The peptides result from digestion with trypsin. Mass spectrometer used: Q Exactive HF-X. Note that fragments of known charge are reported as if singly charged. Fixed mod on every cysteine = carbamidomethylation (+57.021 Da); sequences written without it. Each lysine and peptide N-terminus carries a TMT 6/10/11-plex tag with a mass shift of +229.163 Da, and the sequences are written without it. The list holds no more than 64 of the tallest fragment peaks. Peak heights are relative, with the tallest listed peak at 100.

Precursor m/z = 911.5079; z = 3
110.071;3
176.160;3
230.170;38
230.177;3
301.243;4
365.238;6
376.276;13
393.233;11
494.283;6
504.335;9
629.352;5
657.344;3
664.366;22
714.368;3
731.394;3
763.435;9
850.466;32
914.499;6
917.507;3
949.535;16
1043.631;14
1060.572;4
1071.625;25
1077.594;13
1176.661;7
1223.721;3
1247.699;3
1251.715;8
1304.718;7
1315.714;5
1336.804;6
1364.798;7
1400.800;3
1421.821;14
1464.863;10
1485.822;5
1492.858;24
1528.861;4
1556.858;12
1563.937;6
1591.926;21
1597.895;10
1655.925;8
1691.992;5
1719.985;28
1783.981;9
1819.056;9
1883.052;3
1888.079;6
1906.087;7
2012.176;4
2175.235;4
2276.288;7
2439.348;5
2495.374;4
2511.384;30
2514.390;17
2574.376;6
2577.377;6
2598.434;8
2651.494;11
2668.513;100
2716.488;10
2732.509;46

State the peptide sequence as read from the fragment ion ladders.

Neutral mass 2731.502 Da (precursor m/z 911.5079, 3+).

Start at 19.018 (water plus a proton) and follow the y series from the C-terminus:
y1 376.276: +357.258 = K(+229.16)
y2 504.335: +128.059 = Q
y3 664.366: +160.031 = C(+57.02)
y4 763.435: +99.069 = V
y5 850.466: +87.031 = S
y6 949.535: +99.069 = V
y7 1077.594: +128.059 = Q
y8 1176.661: +99.067 = V
y9 1247.699: +71.038 = A
y10 1304.718: +57.019 = G
The whole peptide (MH+) lies 1427.79 above the last y ion, matching a gap (residues unknown)

b ladder, read from the N-terminal end, beginning with a proton (1.007):
b1 393.233: +392.226 = Y with the terminal +229.16
b2 494.283: +101.050 = T
b3 657.344: +163.061 = Y
b4 714.368: +57.024 = G
b5 1071.625: +357.257 = K(+229.16)
b7 1315.714: +244.089 = a mass that would fit D + E, or M(+15.99) + P
b9 1485.822: +170.108 = a mass that would fit A + V, or G + L/I
b10 1556.858: +71.036 = A
b11 1655.925: +99.067 = V
b12 1783.981: +128.056 = Q
b13 1883.052: +99.071 = V

Given the precursor mass, the b ion at 1315.714 and the y ion at 1304.718 break bonds that are 113.08 apart: L/I

Partial sequence: YTYGK{244.089}LGAVQVSVCQK. Mass does not tell L from I, so L stands for either.

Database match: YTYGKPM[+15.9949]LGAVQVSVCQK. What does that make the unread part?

244.089: PM[+15.9949], 244.088 by calculation
The peptide's calculated mass is 2731.501 Da.

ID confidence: 0.99
Peaks accounted for: 2732.509 = precursor | 230.170 = tag ion | 850.466 = y(5) | 1719.985 = b(12)-CH4SO | 1071.625 = b(5) | 1492.858 = b(10)-CH4SO | 664.366 = y(3) | 1591.926 = b(11)-CH4SO | 949.535 = y(6) | 1421.821 = b(9)-CH4SO | 1043.631 = a(5) | 376.276 = y(1) | 1077.594 = y(7) | 1556.858 = b(10) | 393.233 = b(1) | 1597.895 = y(13)-CH4SO | 763.435 = y(4) | 1783.981 = b(12) | 1819.056 = b(13)-CH4SO | 504.335 = y(2) | 1655.925 = b(11) | 1251.715 = b(7)-CH4SO | 1364.798 = b(8)-CH4SO | 2276.288 = y(17)-CH4SO | 1906.087 = b(14)-CH4SO | 1304.718 = y(10) | 1176.661 = y(8) | 365.238 = a(1) | 494.283 = b(2) | 629.352 = a(3) | 1315.714 = b(7) | 1485.822 = b(9) | 2175.235 = y(16)-CH4SO | 1528.861 = a(10) | 1060.572 = y(7)-NH3 | 2012.176 = y(15)-CH4SO | 1247.699 = y(9) | 657.344 = b(3) | 1883.052 = b(13) | 714.368 = b(4)